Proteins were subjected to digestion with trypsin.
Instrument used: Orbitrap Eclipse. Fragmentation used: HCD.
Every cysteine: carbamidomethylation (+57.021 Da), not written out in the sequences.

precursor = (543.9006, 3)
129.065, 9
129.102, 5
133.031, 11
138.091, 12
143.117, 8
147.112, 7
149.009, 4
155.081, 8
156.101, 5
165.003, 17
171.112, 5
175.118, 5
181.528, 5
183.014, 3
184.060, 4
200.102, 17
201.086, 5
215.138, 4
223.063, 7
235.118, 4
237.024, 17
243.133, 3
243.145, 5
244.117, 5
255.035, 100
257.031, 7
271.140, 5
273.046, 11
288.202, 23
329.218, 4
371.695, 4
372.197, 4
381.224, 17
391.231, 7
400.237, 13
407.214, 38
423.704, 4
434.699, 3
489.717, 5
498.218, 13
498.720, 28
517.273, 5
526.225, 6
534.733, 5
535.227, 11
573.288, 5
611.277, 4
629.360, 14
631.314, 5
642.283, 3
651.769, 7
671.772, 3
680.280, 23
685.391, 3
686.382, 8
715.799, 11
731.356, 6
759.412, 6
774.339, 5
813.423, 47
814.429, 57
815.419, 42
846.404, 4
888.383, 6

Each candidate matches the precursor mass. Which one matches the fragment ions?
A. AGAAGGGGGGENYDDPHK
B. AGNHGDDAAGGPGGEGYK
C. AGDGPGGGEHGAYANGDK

AGAAGGGGGGENYDDPHK, candidate A. b and y ions matched to peaks: 11 for A, 2 for B and 2 for C.

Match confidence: 99%
Assignments:
129.065 → b2
129.102 → y1-H2O
147.112 → y1
200.102 → b3
243.145 → a4
271.140 → b4
381.224 → y3
611.277 → y5
651.769 → y13²⁺
671.772 → y14-NH3²⁺
680.280 → y14²⁺
715.799 → y15²⁺
774.339 → y6
888.383 → y7